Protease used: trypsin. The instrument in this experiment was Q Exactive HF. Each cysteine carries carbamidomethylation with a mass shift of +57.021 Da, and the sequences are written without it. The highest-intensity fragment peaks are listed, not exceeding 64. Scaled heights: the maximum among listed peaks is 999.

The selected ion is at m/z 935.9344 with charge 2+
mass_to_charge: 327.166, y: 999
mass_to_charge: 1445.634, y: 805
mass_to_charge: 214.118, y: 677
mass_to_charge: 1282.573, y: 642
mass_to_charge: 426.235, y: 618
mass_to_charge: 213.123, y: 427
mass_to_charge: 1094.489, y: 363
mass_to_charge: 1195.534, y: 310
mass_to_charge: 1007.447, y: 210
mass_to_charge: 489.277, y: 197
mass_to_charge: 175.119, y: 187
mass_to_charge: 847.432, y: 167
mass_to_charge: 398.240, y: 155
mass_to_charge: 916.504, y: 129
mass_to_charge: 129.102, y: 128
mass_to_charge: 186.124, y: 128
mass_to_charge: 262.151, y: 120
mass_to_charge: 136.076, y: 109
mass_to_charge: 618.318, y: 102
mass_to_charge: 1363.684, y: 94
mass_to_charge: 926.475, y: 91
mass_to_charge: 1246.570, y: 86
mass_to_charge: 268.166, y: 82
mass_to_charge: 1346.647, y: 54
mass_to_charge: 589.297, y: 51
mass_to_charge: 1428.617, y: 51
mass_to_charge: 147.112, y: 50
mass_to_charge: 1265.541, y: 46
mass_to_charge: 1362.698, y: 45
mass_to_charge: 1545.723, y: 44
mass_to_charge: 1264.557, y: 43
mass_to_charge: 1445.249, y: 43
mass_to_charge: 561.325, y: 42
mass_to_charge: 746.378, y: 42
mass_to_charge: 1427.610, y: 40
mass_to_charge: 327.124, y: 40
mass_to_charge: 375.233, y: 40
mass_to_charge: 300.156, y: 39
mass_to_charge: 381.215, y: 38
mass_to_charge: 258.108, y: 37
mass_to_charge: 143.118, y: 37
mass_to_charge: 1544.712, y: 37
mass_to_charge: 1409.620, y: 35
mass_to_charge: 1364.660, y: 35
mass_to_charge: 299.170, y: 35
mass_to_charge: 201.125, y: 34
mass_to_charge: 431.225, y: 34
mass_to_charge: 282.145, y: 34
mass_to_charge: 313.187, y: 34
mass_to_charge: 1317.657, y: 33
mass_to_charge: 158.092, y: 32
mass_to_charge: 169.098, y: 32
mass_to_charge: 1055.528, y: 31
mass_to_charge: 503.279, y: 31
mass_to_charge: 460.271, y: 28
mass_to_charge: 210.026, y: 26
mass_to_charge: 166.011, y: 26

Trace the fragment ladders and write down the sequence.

Precursor m/z = 935.9344, charge = 2+, neutral mass = 1869.854 Da.

We read the y series from the C-terminus, starting from water plus a proton (19.018):
y1 175.119: +156.101 = R
y2 262.151: +87.032 = S
y3 375.233: +113.082 = L/I
y4 489.277: +114.044 = N
y5 618.318: +129.041 = E
y6 746.378: +128.060 = Q
y7 847.432: +101.054 = T
y8 1007.447: +160.015 = C(+57.02)
y9 1094.489: +87.042 = S
y10 1195.534: +101.045 = T
y11 1282.573: +87.039 = S
y12 1445.634: +163.061 = Y
y13 1544.712: +99.078 = V
Interval from the last y ion to the full peptide (MH+): 326.15 = an unassigned stretch

For the b series, read from the N-terminus and start from a proton (1.007):
b 213.123: +212.116 = an unassigned stretch
b 327.166: +114.043 = N
b 426.235: +99.069 = V
b 589.297: +163.062 = Y

The steps fix [gap 212.116]NVYSTSCTQENLSR, where a mass stands for residues that they leave open. L = Leu or Ile.

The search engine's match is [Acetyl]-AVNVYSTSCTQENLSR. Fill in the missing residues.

Gap 212.116 -> [Acetyl]-AV (212.116)
Whole peptide: calculated 1869.853 Da, measured 1869.854.

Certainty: confident, 99%
Peak identities: 327.166 = b3+, 1445.634 = y12+, 214.118 = int VN, 1282.573 = y11+, 426.235 = b4+, 213.123 = b2+, 1094.489 = y9+, 1195.534 = y10+, 1007.447 = y8+, 489.277 = y4+, 175.119 = y1+, 847.432 = y7+, 398.240 = a4+, 186.124 = int VN-CO, 262.151 = y2+, 136.076 = imm Y, 618.318 = y5+, 589.297 = b5+, 1428.617 = y12-NH3+, 1265.541 = y11-NH3+, 1545.723 = y13+ isotope, 1264.557 = y11-H2O+, 746.378 = y6+, 1427.610 = y12-H2O+, 375.233 = y3+, 258.108 = int QE, 1544.712 = y13+, 299.170 = a3+, 201.125 = int LS, 313.187 = int VNV, 158.092 = y1-NH3+